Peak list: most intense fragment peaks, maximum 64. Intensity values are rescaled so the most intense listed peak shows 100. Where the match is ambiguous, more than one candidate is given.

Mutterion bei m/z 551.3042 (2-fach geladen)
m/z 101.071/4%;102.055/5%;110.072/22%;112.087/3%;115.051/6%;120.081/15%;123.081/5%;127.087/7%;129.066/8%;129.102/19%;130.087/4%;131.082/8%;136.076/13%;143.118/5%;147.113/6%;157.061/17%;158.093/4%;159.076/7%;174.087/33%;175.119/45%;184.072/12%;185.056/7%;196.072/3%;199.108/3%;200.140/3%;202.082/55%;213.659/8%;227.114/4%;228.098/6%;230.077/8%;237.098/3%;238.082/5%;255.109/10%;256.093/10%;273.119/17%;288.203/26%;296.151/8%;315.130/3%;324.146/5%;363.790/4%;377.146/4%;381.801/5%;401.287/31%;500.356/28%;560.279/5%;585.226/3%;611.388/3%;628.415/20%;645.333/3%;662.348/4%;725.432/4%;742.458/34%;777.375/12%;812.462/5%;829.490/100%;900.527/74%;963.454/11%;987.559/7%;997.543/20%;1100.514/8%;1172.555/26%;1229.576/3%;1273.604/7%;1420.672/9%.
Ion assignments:
175.119  y1 +R
288.203  y2 +L
401.287  y3 +L
500.356  y4 +V
628.415  y5 +Q
742.458  y6 +N
829.490  y7 +S
900.527  y8 +A
987.559  y9 +S
202.082  b2 +NS
273.119  b3 +A
158.093  y1-17
611.388  y5-17
725.432  y6-17
812.462  y7-17
184.072  b2-18
185.056  b2-17
255.109  b3-18
256.093  b3-17
585.226  b6-17
174.087  a2
131.082  int(SA-28)
159.076  int(SA)
101.071  immonium Q
112.087  immonium R-17
Best hit: NSASNQVLLR (confidence 99%)
Mods: none
Theoretical neutral mass: 1100.5938 Da
Error: +0.0 ppm
Share of listed intensity explained: 64%
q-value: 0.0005
Measured neutral mass: 1100.594 Da

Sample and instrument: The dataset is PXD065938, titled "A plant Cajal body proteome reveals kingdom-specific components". The biological material was derived from Nicotiana benthamiana. Conditions of this sample: material: leaf; extract: streptavidin-enriched biotinylated proteins; treatment: biotin labelling; method: Q Exactive HF, top7; pooled peak list. Enzymatic digestion was performed using trypsin. Fragment peaks have been charge-reduced to 1+ wherever their charge could be determined.